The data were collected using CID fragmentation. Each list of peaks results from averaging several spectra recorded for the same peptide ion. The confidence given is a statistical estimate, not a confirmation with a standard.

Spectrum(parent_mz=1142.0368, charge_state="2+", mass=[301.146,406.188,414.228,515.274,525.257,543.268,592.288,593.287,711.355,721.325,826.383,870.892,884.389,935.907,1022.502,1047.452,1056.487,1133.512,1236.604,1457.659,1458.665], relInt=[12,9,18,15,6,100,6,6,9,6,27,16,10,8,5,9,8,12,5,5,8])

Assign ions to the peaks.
{"y4": 406.188, "y6 +SV": 592.288, "y7 +E": 721.325, "y8 +Y": 884.389, "y9 +Y": 1047.452, "y13": 1457.659, "y16++ +PAD": 870.892, "b3 +TAQ": 301.146, "b4 +L": 414.228, "b5 +E": 543.268, "b7 +PA": 711.355, "b8 +D": 826.383, "b10 +PV": 1022.502, "b12 +DV": 1236.604, "b5-H2O": 525.257, "a5": 515.274, "p-NH3++": 1133.512, "y13 iso1": 1458.665}

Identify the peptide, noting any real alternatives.
1. TAQLEPADPVDVYYESVGSDK (very high)

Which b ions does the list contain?
b3, b4, b5, b7, b8, b10 and b12.